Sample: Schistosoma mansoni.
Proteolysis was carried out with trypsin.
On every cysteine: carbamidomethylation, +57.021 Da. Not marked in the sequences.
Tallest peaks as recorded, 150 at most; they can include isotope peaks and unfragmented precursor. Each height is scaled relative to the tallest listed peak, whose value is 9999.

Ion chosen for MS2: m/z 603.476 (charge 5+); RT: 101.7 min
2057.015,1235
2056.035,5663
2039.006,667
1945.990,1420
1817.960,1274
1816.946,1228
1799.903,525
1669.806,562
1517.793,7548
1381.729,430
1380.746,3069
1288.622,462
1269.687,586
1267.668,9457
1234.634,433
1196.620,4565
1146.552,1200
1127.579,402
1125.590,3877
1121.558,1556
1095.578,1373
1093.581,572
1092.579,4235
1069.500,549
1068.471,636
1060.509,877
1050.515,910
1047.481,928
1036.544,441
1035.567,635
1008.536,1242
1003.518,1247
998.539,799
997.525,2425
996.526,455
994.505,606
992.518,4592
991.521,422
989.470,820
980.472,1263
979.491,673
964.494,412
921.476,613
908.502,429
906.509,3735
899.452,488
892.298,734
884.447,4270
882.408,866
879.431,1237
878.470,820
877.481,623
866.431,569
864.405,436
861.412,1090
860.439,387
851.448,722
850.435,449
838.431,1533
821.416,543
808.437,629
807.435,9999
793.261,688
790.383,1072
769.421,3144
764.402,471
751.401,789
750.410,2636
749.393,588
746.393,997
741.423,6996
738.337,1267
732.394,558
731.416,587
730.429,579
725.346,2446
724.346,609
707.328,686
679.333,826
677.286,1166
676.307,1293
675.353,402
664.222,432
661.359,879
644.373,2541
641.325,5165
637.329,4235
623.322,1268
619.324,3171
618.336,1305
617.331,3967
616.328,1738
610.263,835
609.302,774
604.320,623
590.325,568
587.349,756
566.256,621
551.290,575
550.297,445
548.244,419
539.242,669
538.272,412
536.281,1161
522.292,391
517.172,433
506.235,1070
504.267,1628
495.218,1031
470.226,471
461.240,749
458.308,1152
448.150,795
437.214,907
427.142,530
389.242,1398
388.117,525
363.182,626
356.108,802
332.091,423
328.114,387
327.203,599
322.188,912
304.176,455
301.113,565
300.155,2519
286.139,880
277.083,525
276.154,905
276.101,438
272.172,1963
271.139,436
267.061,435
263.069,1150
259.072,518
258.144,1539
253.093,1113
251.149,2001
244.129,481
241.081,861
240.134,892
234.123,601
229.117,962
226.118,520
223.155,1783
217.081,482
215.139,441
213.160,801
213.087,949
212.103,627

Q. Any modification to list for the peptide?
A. Yes. Present: oxidation on M4 and oxidation on M8.

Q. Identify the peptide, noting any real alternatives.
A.
1) NADM(+15.99)SEEM(+15.99)QEDAIHIAAGAIDKHDLEK 0.99

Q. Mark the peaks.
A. 807.435 y(15)-17^2+, 1267.668 y(12), 1517.793 y(14), 2056.035 y(19)-18, 641.325 y(5), 1196.620 y(11), 884.447 y(7), 1125.590 y(10), 769.421 y(6), 1380.746 y(13), 750.410 y(14)-18^2+, 300.155 internal-DAI, 997.525 y(8), 251.149 internal-IH, 223.155 internal-IH-28, 504.267 y(4), 258.144 y(2)-18, 1945.990 y(18), 389.242 y(3), 1817.960 y(17) isotope, 623.322 y(5)-18, 1816.946 y(17), 263.069 internal-DM(+15.99), 253.093 internal-HD, 495.218 internal-HDLE, 229.117 internal-ID, 322.188 internal-AIH, 437.214 internal-DAIH, 276.154 y(2), 448.150 b(4), 751.401 y(6)-18, 793.261 b(7), 866.431 y(7)-18, 301.113 b(3), 277.083 internal-EM(+15.99), 1799.903 y(17)-17, 217.081 internal-SE, 244.129 internal-DK, 276.101 internal-M(+15.99)Q, 271.139 internal-AAGA, 517.172 b(5)-18, 664.222 b(6), 964.494 y(18)-18^2+

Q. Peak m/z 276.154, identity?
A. m/z 276.154 is due to y(2), that is, the last 2 residues (EK), charge 1+.

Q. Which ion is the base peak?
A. The signal at m/z 807.435 is annotated y(15)-17^2+: the last 15 residues (IHIAAGAIDKHDLEK), charge 2+ after loss of ammonia.